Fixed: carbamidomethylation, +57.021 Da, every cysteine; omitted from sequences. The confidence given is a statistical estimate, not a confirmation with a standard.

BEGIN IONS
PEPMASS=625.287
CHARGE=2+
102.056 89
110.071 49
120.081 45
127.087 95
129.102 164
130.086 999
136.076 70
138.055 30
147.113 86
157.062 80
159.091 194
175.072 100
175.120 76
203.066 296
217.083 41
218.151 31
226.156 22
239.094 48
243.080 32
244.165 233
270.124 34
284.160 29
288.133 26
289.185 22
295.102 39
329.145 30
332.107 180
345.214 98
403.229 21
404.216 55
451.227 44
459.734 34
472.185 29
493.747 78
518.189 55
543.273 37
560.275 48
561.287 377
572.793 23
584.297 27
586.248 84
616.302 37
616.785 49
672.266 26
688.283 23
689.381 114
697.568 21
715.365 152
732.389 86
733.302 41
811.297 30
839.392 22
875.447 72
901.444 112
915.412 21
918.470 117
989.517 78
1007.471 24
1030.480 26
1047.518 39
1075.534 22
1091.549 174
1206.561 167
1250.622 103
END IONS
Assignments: 147.113 -> y1, 244.165 -> y2, 345.214 -> y3, 561.287 -> y5, 732.389 -> y6, 918.470 -> y7, 459.734 -> y7++, 1047.518 -> y8, 203.066 -> b2, 332.107 -> b3, 518.189 -> b4, 129.102 -> y1-H2O, 130.086 -> y1-NH3, 226.156 -> y2-H2O, 543.273 -> y5-H2O, 715.365 -> y6-NH3, 901.444 -> y7-NH3, 451.227 -> y7-NH3++, 1030.480 -> y8-NH3, 672.266 -> b5-NH3, 175.072 -> a2, 217.083 -> int(SE), 102.056 -> imm E, 159.091 -> imm W
Hits:
1) SDEWK[Carbamyl]SETPK: high
Modifications: carbamylation on K5
Monoisotopic mass: 1248.5622 Da
Share of listed intensity explained: 63%
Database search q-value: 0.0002
Neutral mass: 1248.559 Da
Residues the ladder does not order: S1-D2, S6-E7

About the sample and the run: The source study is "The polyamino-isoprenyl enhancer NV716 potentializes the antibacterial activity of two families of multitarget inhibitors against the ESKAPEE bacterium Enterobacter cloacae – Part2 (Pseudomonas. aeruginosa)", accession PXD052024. The sample was sourced from Pseudomonas aeruginosa BWHPSA046. Sample conditions: strain: PAO1; material: total cell lysate; extract: streptavidin enrichment of desthiobiotin-clicked proteins. The protease here was trypsin. The instrument in this experiment was Q Exactive Plus. Fragments with a clear isotope pattern were recalculated as singly charged ions.